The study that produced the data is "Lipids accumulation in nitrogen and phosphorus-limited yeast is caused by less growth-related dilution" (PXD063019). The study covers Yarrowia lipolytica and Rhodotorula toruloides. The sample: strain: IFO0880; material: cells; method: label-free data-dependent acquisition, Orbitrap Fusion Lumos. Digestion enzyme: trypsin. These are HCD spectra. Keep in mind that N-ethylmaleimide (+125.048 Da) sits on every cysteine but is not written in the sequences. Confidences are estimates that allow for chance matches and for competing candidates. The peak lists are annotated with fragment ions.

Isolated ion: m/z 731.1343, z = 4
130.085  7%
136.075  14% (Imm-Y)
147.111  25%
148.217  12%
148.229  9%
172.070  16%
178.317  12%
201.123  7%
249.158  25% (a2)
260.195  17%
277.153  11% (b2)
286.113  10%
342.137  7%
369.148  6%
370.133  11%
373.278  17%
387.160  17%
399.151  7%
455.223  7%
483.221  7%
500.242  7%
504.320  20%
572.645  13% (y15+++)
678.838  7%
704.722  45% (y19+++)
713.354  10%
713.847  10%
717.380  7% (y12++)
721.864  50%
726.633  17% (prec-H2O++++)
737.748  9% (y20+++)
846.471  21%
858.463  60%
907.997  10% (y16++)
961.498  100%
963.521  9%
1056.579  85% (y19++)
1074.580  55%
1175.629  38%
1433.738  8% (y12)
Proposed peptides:
1. LYTSDMVPSIVPGKPELVHNEPVPFR [fairly high]
Modifications: none
Monoisotopic mass: 2920.5157 Da
Mass error: -2.6 ppm
Explained intensity: 30%
Cleavages seen: 6 of 25
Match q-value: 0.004